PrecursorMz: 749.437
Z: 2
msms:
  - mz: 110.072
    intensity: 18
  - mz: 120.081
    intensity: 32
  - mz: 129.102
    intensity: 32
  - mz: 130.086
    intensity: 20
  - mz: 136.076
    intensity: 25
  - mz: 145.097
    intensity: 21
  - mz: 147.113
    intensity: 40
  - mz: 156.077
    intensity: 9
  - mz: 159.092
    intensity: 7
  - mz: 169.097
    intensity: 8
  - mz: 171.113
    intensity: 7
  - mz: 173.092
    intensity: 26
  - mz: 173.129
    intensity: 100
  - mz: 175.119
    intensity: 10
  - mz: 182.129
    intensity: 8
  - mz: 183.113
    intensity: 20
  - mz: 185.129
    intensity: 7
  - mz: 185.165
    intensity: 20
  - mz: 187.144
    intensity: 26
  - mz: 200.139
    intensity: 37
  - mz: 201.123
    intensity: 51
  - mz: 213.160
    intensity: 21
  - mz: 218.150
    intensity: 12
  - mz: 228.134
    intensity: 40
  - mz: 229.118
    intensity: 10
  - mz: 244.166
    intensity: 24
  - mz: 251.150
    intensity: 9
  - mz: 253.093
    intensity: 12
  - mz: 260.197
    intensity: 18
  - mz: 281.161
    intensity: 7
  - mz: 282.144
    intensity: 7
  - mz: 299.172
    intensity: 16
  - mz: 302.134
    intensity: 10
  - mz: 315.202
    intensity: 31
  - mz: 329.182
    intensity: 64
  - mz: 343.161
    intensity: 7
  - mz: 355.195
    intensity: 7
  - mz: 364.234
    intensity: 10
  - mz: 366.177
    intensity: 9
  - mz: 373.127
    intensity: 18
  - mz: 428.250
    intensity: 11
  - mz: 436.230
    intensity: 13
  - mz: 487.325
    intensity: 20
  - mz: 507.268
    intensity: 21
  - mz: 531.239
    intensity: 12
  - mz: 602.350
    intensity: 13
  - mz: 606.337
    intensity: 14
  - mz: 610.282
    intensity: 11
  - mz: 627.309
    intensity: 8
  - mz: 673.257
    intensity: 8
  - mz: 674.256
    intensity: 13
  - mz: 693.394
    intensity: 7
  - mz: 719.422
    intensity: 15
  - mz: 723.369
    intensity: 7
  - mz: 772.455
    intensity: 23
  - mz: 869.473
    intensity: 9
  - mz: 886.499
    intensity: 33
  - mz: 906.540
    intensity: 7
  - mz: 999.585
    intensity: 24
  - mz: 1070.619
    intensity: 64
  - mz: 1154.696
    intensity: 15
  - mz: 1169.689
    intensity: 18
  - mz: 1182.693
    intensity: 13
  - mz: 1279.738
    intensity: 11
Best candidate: TVQVALNGLDNILK
Chance of being right: 50%
Other contenders: TVQVALNGIDNILK (confidence 50%)
Precursor neutral mass: 1496.859 Da
Fragment matches for the first candidate: a2 = 173.129, b3 = 329.182, y10 = 1070.619, b2 = 201.123, y1 = 147.113, internal VQ = 228.134, internal VQ-CO = 200.139, y8 = 886.499, y1-H2O = 129.102, y9 = 999.585, y7 = 772.455, b2-H2O = 183.113, y4 = 487.325, y1-NH3 = 130.086, y11 = 1169.689, y2 = 260.197, internal QVA = 299.172, y5 = 602.350, y12-H2O = 1279.738, b4 = 428.250, internal LD = 229.118, y8-NH3 = 869.473, internal LDN = 343.161, internal VA = 171.113, internal AL = 185.129

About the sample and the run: Species in the dataset: Spodoptera frugiperda and Trichoplusia ni. Sample conditions: strain: Sf21; material: cells; extract: tryptic peptides, high pH reversed-phase prefractionated; method: MaxQuant Andromeda peak list, HCD FTMS. The enzyme used for digestion was trypsin. Where isotope peaks gave a fragment's charge, it was converted to its singly charged m/z.